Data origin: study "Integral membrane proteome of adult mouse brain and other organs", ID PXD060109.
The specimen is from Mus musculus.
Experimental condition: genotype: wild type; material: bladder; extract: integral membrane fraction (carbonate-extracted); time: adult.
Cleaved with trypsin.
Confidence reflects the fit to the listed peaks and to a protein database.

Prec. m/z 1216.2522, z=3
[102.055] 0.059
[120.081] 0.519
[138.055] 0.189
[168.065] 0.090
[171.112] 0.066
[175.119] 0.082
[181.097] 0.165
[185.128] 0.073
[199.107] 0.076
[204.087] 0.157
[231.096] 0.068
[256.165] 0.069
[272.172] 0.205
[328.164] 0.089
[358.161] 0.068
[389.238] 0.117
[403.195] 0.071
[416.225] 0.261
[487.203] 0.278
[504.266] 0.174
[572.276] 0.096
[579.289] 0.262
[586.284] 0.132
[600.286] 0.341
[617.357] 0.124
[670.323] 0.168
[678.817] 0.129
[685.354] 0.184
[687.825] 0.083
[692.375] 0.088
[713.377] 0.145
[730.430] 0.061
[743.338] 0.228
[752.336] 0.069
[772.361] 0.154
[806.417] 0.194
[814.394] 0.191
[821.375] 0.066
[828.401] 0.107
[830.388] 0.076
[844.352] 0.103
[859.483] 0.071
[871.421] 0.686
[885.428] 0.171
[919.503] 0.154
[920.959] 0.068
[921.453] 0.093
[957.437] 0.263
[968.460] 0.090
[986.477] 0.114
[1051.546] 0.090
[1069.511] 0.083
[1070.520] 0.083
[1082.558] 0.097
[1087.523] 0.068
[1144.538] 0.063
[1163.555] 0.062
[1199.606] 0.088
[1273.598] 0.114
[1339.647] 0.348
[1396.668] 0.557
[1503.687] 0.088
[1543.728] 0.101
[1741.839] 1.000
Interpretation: IAASGGEVEATTGETEVGFVPTFGPC[Carbamidomethyl]YLNLYGSPR - 99%
PTMs: carbamidomethylation on C26; Monoisotopic mass: 3645.7297 Da; Species: Mus musculus; Neutral mass: 3645.735 Da
Ions assigned:
| m/z | ion |
|---|---|
| 175.12 | y_1 |
| 272.17 | y_2 |
| 416.23 | y_4 |
| 579.29 | y_5 |
| 692.38 | y_6 |
| 806.42 | y_7 |
| 919.50 | y_8 |
| 1082.56 | y_9 |
| 1339.65 | y_11 |
| 670.32 | y_11^2 |
| 1396.67 | y_12 |
| 1543.73 | y_13 |
| 772.36 | y_13^2 |
| 1741.84 | y_15 |
| 871.42 | y_15^2 |
| 920.96 | y_16^2 |
| 185.13 | b_2 |
| 256.17 | b_3 |
| 586.28 | b_7 |
| 685.35 | b_8 |
| 814.39 | b_9 |
| 885.43 | b_10 |
| 986.48 | b_11 |
| 1087.52 | b_12 |
| 1144.54 | b_13 |
| 1273.60 | b_14 |
| 1503.69 | b_16 |
| 968.46 | b_11-H2O |
| 1069.51 | b_12-H2O |
| 171.11 | int PT-CO |
| 181.10 | int PT-H2O |
| 199.11 | int PT |
| 231.10 | int ET |
| 358.16 | int EVE |
| 403.20 | int PTFG |
| 102.06 | E immonium |
| 120.08 | F immonium |
| 921.45 | y_16^2 isotope |
| 1070.52 | b_12-H2O isotope |